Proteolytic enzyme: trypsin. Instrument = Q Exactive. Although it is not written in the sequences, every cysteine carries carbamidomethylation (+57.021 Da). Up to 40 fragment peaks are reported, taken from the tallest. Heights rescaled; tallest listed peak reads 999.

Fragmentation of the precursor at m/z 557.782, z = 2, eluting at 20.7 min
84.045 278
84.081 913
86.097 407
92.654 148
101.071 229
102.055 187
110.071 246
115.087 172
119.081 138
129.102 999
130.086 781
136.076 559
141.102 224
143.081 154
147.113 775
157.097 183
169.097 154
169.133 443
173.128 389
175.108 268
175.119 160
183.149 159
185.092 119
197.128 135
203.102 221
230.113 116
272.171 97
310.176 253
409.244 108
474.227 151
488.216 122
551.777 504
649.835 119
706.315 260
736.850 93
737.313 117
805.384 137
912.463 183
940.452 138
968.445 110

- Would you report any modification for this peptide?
  No, none.

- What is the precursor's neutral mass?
  Computed: 1113.549 Da. Method: (m/z − 1.00728) × 2.

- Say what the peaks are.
  147.11 [y1]; 310.18 [y2]; 409.24 [y3]; 912.46 [y7]; 203.10 [b2]; 706.32 [b6]; 805.38 [b7]; 968.45 [b8]; 129.10 [y1-H2O]; 130.09 [y1-NH3]; 185.09 [b2-H2O]; 175.11 [a2]; 940.45 [a8]; 84.08 [immonium K-NH3]; 136.08 [immonium Y]

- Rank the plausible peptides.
  TTTMRDVYK
How sure: secure, 99%
Next best: none

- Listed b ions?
  b2, b6, b7 and b8.

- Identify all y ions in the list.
  y1, y2, y3 and y7.

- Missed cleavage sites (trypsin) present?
  Count: 1. Location: after R5.